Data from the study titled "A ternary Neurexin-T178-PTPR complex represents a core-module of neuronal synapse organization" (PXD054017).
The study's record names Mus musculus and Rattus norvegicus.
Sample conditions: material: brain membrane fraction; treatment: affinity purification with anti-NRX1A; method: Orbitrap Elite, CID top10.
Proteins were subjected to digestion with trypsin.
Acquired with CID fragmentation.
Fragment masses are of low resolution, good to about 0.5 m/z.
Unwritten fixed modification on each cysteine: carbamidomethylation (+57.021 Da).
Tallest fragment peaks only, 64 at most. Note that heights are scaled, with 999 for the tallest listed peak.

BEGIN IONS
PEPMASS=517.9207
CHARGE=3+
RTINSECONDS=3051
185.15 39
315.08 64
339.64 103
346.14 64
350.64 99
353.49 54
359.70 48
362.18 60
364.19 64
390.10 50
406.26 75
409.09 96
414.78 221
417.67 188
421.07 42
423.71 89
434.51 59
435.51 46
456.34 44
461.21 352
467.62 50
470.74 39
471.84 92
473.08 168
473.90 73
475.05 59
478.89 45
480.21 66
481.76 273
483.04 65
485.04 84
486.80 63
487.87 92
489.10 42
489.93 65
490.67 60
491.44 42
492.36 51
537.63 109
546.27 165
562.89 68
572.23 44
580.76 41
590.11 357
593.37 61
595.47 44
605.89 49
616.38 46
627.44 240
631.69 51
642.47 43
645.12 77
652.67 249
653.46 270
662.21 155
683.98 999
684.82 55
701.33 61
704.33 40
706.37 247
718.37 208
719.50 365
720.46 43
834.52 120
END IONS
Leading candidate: DLNHLLQQES(fo)GNR
Posterior probability: 0.90
PTMs: formylation on S10; Precursor mass error: -2.2 ppm; Intensity explained: 40%; Backbone bonds with an ion: 7 of 12; Neutral mass: 1550.740 Da
Identified fragments:
mz,ion
590.11,y5
461.21,y4
481.76,b8++
653.46,y11-H2O++
706.37,b6
414.78,y7-H2O++
718.37,y6
417.67,b7++
546.27,b9++
662.21,y11++
834.52,b7
350.64,y6-H2O++
423.71,y7++
346.14,y3
593.37,b5
359.70,y6++
572.23,y5-H2O